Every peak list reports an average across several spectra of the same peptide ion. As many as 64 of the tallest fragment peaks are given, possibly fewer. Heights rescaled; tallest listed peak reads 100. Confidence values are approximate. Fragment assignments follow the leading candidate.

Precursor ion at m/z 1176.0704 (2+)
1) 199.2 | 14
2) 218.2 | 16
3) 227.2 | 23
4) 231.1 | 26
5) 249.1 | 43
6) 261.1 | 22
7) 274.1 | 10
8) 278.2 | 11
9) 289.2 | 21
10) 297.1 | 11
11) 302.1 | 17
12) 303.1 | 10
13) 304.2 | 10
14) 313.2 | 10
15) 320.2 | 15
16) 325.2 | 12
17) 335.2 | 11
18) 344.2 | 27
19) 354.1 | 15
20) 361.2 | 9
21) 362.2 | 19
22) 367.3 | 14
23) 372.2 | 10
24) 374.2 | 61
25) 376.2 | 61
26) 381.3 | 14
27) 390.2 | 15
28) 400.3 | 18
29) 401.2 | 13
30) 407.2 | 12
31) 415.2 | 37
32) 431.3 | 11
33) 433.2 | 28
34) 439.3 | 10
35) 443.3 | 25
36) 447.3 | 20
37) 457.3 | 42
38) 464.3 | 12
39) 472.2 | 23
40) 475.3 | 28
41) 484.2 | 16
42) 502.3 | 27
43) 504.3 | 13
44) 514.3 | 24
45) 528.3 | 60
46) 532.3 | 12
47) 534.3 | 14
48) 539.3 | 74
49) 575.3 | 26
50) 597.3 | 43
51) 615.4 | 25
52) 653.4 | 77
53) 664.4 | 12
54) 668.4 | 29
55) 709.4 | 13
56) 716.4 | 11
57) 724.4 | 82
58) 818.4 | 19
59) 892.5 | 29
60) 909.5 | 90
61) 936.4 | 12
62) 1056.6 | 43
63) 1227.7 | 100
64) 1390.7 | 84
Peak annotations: 199.2 a2, 218.2 y2, 227.2 b2, 289.2 y3, 374.2 b3, 376.2 y4, 447.3 a4, 457.3 b4-H2O, 475.3 b4, 528.3 b5-H2O, 539.3 y5, 615.4 b6-H2O, 653.4 y6, 724.4 y7, 892.5 y9-NH3, 909.5 y9, 1056.6 y10, 1227.7 y12, 1390.7 y13
Matches:
  IIM[Oxidation]TASASGIYGNFGQANYSAAK (firm, 99%)
Modifications: oxidation on M3
Explained intensity: 55%
Cleavages seen: 13 of 22
Protein match: Peroxisomal multifunctional enzyme type 2 (Hsd17b4, P97852)
Position in protein: 146-168
Species: Rattus norvegicus
Residues whose order the peaks leave open: A5-I10, G12-N13, G15-Q16, A22-K23

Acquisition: Organism(s): Rattus norvegicus. These are CID spectra. MS2 resolution: low (0.5 m/z tolerance).